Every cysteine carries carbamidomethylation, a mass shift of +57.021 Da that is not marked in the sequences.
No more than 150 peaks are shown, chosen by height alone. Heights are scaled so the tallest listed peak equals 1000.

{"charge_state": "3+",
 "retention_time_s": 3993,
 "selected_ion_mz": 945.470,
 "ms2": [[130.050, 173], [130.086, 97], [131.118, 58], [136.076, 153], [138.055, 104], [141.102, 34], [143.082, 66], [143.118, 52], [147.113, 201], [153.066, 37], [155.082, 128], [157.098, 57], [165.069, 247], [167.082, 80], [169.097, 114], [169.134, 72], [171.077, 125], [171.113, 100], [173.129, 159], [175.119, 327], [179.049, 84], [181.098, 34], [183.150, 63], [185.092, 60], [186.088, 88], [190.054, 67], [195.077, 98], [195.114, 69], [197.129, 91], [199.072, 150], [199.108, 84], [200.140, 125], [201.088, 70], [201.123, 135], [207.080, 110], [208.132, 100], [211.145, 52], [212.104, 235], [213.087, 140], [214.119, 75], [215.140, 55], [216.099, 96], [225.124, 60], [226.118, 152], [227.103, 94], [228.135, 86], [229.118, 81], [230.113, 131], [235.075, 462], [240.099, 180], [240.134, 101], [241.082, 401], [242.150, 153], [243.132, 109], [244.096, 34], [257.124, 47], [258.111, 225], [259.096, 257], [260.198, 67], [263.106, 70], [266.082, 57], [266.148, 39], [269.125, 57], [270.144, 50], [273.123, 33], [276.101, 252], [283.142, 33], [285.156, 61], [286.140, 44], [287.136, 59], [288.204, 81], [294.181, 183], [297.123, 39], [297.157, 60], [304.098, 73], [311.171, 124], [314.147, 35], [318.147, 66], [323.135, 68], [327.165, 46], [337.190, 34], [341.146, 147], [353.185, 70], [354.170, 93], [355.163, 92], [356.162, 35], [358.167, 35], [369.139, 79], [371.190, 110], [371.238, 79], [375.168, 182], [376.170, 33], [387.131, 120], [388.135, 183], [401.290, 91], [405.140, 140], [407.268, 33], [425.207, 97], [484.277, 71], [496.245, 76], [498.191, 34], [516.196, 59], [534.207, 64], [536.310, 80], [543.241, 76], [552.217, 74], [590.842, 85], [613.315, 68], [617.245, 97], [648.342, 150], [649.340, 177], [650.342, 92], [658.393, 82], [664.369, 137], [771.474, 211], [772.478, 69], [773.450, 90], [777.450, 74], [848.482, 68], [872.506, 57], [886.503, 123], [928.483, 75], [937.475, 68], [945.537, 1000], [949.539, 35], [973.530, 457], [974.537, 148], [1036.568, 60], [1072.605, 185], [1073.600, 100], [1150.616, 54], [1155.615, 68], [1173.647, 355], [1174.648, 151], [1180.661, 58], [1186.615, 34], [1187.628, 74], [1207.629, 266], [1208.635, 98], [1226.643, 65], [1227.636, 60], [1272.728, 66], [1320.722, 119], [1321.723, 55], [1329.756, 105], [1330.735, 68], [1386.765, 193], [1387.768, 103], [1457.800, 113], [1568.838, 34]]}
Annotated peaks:
175.119 → y1
288.204 → y2
401.290 → y3
658.393 → y5
771.474 → y6
886.503 → y7
973.530 → y8
1072.605 → y9
1173.647 → y10
1272.728 → y11
1329.756 → y12
1386.765 → y13
1457.800 → y14
130.050 → b1
259.096 → b2
388.135 → b3
516.196 → b4
617.245 → b5
1568.838 → y15-NH3
241.082 → b2-H2O
498.191 → b4-H2O
186.088 → int(AGG)
214.119 → int(GGV)
257.124 → int(QAG)
269.125 → int(QTG-H2O)
273.123 → int(GQS)
285.156 → int(AGGV)
287.136 → int(QTG)
314.147 → int(QAGG)
484.277 → int(IQEL)
772.478 → y6 isotope
974.537 → y8 isotope
1073.600 → y9 isotope
1174.648 → y10 isotope
1387.768 → y13 isotope
Best match: (ac)-SEEQTGQSEGSSQAGGVTVSDIQELIR
Confidence: highly likely, 90%
Mods: acetylation on the N-terminus | Calculated mass: 2833.3214 Da | Cleavages seen: 18 of 26 | Measured neutral mass: 2833.388 Da

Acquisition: The sample was sourced from Felis catus. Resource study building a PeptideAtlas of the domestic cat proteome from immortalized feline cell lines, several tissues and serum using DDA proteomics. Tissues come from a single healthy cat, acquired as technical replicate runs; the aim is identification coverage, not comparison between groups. Conditions of this sample: material: brain tissue; health: healthy. Digestion enzyme: trypsin. Data were collected with HCD fragmentation on Q Exactive HF.